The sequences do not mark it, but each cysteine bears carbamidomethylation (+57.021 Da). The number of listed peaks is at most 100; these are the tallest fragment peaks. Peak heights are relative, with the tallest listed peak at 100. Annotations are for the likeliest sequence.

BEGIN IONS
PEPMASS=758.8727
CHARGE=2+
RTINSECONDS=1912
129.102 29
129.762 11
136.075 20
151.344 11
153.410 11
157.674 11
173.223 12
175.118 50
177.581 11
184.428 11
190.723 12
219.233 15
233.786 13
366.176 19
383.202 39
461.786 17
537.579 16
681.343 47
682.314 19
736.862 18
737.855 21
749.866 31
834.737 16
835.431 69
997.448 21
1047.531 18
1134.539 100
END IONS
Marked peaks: 175.118 y1+; 366.176 b3-NH3+; 383.202 b3+; 681.343 y12++; 682.314 b6+; 749.866 p-H2O++; 835.431 y7+; 997.448 b9+; 1134.539 y10+
Interpretation: (+26.02)-EARPSDSEVLTMR
Confidence: 0.40
Runners-up: none of these [0.60]
Neutral mass: 1515.731 Da

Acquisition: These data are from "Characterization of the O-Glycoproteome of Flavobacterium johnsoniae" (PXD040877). Source organism: Flavobacterium johnsoniae UW101. Enzyme used for proteolysis: trypsin. Data were collected on Orbitrap Fusion Lumos.